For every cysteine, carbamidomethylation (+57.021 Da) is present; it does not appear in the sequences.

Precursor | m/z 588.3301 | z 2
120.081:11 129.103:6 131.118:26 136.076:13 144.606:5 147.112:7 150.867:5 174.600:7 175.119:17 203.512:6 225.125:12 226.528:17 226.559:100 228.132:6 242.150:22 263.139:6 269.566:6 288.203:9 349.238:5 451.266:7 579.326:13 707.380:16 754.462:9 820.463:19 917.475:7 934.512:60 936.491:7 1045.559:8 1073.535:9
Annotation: 175.119 [y1 +R], 288.203 [y2 +L], 451.266 [y3 +Y], 579.326 [y4 +Q], 707.380 [y5 +Q], 820.463 [y6 +L], 934.512 [y7 +N], 242.150 [b2 +LQ], 917.475 [y7-NH3], 225.125 [b2-NH3], 228.132 [int. NL], 136.076 [immonium Y]
Interpretation: LQNLQQYLR, 99%
PTMs: none; Elemental formula: C52H86N16O15; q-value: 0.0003; From protein: Aminotransferase class I/classII large domain-containing protein (FOMPIDRAFT_156336, S8FWZ3); Position in protein: 443-451; Stretches of unproven order: L1-Q2

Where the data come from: Organism(s): Fomitopsis pinicola. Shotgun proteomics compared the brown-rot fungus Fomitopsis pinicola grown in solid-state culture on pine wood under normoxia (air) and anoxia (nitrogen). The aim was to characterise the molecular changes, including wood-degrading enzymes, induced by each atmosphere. Digestion of the proteins employed trypsin. Which instrument? Orbitrap Exploris 480.